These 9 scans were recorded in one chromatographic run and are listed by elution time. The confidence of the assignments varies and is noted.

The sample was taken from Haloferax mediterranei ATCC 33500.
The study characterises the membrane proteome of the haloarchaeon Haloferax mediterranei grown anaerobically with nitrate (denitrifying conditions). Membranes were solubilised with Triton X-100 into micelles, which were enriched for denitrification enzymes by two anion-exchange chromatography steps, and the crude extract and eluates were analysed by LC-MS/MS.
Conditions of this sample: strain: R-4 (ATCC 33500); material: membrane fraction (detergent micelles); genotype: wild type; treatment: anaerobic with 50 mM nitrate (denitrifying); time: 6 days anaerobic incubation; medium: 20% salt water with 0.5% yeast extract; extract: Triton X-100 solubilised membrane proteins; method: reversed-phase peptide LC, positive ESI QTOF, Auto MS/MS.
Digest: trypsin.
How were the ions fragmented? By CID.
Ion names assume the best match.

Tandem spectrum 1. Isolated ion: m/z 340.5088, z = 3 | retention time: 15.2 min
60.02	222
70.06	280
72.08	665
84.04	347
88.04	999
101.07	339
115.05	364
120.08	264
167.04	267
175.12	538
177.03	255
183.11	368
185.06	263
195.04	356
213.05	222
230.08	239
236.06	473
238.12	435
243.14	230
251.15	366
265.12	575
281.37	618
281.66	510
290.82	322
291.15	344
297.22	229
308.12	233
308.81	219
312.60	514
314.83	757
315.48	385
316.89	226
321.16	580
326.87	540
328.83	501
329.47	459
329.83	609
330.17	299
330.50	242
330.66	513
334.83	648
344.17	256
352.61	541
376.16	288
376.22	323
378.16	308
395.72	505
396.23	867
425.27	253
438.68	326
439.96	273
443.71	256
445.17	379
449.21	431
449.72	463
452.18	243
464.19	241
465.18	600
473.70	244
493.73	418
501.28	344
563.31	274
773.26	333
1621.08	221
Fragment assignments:
* 175.12 = y1
* 425.27 = y3
* 281.66 = y4(2+)
* 395.72 = y6(2+)
* 230.08 = b2
* 330.17 = y5-H2O(2+)
* 213.05 = b2-NH3
* 88.04 = a1
* 334.83 = p-NH3(3+)
Peptide: DNLDHLHR [strong, 85%]

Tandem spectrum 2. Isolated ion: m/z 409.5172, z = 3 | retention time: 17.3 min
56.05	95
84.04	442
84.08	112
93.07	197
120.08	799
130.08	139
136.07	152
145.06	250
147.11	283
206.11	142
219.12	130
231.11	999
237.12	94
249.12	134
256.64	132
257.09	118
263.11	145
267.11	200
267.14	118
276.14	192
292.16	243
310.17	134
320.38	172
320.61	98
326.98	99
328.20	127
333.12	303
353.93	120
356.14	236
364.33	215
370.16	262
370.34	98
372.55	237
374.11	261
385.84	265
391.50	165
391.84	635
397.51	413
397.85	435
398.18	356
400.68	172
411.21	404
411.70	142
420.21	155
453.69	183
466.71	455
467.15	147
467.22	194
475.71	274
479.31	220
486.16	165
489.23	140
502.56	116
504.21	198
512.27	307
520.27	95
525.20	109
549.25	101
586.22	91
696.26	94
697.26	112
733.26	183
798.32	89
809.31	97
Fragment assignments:
* 147.11 = y1
* 310.17 = y2
* 206.11 = y3(2+)
* 512.27 = y4
* 256.64 = y4(2+)
* 475.71 = y8(2+)
* 549.25 = y9(2+)
* 292.16 = y2-H2O
* 276.14 = y5-H2O(2+)
* 466.71 = y8-H2O(2+)
* 525.20 = b4-H2O
* 263.11 = b4-H2O(2+)
* 320.61 = b5-H2O(2+)
* 697.26 = b6-H2O
* 249.12 = a2
* 84.04 = immonium E-H2O
* 84.08 = immonium K-NH3
* 120.08 = immonium F
* 136.07 = immonium Y
Peptide: EFEHDGTTYK [very strong, 99%]

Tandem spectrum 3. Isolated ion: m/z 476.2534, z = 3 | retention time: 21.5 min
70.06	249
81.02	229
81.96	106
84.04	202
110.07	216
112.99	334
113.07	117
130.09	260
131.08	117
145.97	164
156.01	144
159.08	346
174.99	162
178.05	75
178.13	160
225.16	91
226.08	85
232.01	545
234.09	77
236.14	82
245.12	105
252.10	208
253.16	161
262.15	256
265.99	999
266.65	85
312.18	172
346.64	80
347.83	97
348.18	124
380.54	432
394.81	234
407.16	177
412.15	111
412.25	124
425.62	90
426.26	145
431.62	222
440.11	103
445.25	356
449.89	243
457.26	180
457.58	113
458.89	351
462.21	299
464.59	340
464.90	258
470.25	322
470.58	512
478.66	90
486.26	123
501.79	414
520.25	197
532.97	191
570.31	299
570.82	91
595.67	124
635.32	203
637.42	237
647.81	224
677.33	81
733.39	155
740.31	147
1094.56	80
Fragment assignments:
* 262.15 = y2
* 733.39 = y7
* 445.25 = y8(2+)
* 501.79 = y9(2+)
* 570.31 = y10(2+)
* 159.08 = b2
* 245.12 = y2-NH3
* 407.16 = b4-H2O
* 520.25 = b5-H2O
* 677.33 = b6-NH3
* 131.08 = a2
* 470.25 = p-H2O(3+)
* 470.58 = p-NH3(3+)
* 70.06 = immonium P
* 84.04 = immonium E-H2O
* 110.07 = immonium H
Peptide: GTEHIRPSLSSSR [very strong, 99%]

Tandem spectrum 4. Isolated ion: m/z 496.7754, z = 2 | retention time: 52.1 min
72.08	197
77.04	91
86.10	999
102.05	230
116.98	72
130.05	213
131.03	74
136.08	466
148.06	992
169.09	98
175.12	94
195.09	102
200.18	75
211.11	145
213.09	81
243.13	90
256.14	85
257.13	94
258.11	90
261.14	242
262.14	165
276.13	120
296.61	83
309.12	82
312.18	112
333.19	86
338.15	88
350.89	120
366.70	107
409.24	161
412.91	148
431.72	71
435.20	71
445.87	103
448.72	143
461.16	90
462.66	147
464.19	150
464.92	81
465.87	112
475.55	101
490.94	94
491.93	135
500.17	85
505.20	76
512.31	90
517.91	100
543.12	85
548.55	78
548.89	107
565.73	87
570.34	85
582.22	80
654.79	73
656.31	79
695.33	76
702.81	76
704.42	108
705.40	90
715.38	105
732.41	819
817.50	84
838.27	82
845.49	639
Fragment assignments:
* 148.06 = y1
* 261.14 = y2
* 512.31 = b4
* 732.41 = b6
* 845.49 = b7
* 130.05 = y1-H2O
* 243.13 = y2-H2O
* 431.72 = y7-NH3(2+)
* 715.38 = b6-NH3
* 817.50 = a7
* 86.10 = immonium L/I
* 102.05 = immonium E
* 136.08 = immonium Y
Peptide: LRELGYLE [moderate, 80%]

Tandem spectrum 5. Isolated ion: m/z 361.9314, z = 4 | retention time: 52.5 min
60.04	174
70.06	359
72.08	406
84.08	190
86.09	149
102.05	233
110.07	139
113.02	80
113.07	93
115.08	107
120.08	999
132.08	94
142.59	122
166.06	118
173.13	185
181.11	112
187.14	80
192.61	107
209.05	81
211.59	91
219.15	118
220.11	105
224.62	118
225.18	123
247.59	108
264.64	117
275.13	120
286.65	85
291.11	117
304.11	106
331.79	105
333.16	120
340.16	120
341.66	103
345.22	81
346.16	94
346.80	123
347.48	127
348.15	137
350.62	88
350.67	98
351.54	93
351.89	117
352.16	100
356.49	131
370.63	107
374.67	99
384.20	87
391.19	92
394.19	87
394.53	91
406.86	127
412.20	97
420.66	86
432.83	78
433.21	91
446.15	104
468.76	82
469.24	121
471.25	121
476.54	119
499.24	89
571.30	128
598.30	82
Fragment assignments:
* 142.59 = y2(2+)
* 571.30 = y4
* 350.67 = y5(2+)
* 433.21 = y10(3+)
* 384.20 = b3
* 192.61 = b3(2+)
* 391.19 = y6-H2O(2+)
* 219.15 = a2
* 72.08 = immonium V
* 84.08 = immonium K-NH3
* 102.05 = immonium E
* 110.07 = immonium H
* 120.08 = immonium F
Peptide: FVHDFVETWHK [strong, 95%]

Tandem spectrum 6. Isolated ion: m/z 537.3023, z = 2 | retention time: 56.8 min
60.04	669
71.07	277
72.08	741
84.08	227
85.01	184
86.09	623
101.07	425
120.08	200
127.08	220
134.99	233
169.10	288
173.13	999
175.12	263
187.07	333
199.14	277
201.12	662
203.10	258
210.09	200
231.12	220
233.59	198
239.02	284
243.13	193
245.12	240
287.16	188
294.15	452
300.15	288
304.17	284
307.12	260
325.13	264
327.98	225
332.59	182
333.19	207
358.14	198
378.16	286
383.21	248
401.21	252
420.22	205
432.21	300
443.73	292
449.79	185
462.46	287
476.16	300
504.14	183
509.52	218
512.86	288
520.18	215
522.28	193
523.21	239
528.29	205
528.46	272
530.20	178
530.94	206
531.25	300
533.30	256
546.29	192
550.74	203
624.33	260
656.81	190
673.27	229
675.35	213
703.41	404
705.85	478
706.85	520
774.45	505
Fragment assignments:
* 175.12 = y1
* 333.19 = y3
* 420.22 = y4
* 533.30 = y5
* 703.41 = y7
* 774.45 = y8
* 187.07 = b2
* 300.15 = b3
* 528.29 = p-H2O(2+)
* 60.04 = immonium S
* 86.09 = immonium L/I
Peptide: EGIAGIISTGR [very strong, 99%]

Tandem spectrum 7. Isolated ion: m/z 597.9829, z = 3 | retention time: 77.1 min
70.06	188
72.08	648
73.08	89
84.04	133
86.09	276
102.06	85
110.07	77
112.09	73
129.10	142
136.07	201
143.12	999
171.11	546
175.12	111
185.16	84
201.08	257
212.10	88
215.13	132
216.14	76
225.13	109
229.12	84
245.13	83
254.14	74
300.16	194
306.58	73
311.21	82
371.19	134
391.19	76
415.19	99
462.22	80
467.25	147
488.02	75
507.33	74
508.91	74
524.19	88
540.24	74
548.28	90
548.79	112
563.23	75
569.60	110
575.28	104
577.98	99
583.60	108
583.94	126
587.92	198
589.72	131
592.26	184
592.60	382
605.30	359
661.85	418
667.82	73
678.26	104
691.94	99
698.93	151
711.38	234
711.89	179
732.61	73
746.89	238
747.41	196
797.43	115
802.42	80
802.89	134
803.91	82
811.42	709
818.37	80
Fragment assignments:
* 175.12 = y1
* 548.28 = y8(2+)
* 605.30 = y9(2+)
* 661.85 = y10(2+)
* 711.38 = y11(2+)
* 746.89 = y12(2+)
* 811.42 = y13(2+)
* 171.11 = b2
* 300.16 = b3
* 371.19 = b4
* 802.42 = y13-H2O(2+)
* 143.12 = a2
* 201.08 = int(EA)
* 229.12 = int(VE)
* 70.06 = immonium P
* 72.08 = immonium V
* 86.09 = immonium L/I
* 112.09 = immonium R-NH3
* 136.07 = immonium Y
* 73.08 = immonium V 13C
Peptide: AVEAVLNYPLEDFRR [very strong, 99%]

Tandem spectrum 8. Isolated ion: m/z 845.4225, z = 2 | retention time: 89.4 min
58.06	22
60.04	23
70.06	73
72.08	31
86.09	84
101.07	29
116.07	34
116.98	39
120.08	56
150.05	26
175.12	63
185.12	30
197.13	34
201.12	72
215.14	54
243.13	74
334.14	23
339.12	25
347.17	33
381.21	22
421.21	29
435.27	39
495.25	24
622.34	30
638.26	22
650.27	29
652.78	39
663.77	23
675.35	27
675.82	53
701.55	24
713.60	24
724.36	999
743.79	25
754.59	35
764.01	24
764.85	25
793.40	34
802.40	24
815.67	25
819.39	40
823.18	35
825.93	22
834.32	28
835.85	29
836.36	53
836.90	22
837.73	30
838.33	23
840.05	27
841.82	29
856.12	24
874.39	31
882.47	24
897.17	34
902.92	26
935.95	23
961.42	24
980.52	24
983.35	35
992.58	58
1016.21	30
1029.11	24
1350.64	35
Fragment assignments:
* 175.12 = y1
* 435.27 = y3
* 882.47 = y6
* 1350.64 = y10
* 675.82 = y10(2+)
* 724.36 = y11(2+)
* 243.13 = b2
* 675.35 = b6-H2O
* 215.14 = a2
* 836.90 = p-NH3(2+)
* 70.06 = immonium P
* 86.09 = immonium L/I
* 101.07 = immonium Q
* 120.08 = immonium F
Peptide: ELPPQQDNFWFIR [strong, 90%]

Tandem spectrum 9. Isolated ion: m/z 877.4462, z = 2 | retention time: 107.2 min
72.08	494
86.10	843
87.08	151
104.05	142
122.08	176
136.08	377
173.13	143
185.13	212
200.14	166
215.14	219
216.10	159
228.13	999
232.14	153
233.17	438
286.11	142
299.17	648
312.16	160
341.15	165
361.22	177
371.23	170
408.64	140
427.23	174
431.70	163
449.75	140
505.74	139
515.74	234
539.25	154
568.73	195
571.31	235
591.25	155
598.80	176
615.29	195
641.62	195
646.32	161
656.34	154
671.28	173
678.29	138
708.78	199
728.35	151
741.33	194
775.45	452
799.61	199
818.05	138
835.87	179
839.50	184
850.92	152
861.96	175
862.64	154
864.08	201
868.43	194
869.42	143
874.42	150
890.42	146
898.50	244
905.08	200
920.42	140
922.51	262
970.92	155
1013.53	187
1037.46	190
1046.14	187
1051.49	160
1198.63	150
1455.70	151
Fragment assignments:
* 232.14 = y2
* 775.45 = y7
* 922.51 = y8
* 1198.63 = y10
* 1455.70 = y13
* 728.35 = y13(2+)
* 228.13 = b2
* 299.17 = b3
* 427.23 = b5
* 539.25 = b6-NH3
* 200.14 = a2
* 868.43 = p-H2O(2+)
* 72.08 = immonium V
* 86.10 = immonium L/I
Peptide: NLAAGEFEFPLSFVGR [strong, 90%]